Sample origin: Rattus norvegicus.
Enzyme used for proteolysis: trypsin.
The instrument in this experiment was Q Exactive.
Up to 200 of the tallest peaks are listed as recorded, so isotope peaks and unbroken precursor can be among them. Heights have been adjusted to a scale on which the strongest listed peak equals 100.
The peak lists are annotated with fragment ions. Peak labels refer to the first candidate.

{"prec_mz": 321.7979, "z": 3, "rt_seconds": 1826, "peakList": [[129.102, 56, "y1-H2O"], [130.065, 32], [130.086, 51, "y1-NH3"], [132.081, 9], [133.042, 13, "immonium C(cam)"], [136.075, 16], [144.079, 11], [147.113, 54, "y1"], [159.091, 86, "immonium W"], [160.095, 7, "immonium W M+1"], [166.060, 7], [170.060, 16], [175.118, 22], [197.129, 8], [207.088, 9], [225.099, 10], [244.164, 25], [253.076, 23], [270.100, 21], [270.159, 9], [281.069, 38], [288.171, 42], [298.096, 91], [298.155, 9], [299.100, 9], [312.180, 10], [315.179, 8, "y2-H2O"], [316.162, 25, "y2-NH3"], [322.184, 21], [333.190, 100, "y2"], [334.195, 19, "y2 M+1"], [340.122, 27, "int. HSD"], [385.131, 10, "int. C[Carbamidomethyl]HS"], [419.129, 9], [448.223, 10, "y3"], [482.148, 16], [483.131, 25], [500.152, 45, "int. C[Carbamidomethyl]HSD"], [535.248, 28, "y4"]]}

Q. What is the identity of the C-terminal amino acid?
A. That is lysine (K).

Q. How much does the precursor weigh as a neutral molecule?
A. It is 962.372 Da, since (m/z − 1.00728) × 3 gives that value.

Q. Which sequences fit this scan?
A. MC[Carbamidomethyl]HSDWK
Confidence in the match: 99%

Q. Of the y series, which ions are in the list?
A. y1, y2, y3 and y4.

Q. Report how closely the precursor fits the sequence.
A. Theory gives m/z 321.7986; the error is then -2.1 ppm.

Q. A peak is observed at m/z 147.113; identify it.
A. Ion: y1. m/z: 147.113. Corresponds to the last residue (K), charge 1+.